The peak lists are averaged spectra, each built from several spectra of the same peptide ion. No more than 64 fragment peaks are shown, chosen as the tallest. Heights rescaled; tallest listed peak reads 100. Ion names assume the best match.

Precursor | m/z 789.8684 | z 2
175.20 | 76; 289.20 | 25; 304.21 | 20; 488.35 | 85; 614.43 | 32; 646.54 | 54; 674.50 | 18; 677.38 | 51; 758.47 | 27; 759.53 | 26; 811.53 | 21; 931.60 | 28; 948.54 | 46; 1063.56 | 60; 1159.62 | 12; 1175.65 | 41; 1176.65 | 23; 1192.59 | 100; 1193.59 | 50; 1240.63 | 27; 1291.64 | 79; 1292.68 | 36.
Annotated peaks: 175.20 [y1+], 304.21 [y2+], 677.38 [y5+], 948.54 [y8+], 1063.56 [y9+], 1192.59 [y10+], 1291.64 [y11+], 646.54 [y11++], 931.60 [y8-NH3+], 488.35 [a4+], 1193.59 [y10+ M+1], 1292.68 [y11+ M+1]
Best match: TWVEDEAAHVHER 99%
Modifications: none
Elemental formula: C68H99N21O23
Matched intensity: 73%
Backbone bonds with an ion: 7 of 12
Order taken from the database: T1-W2, E6-A8, H9-H11

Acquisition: The material is from Zea mays. Note that fragmentation was by HCD. Fragments were measured at unit resolution, so match them within 0.5 m/z.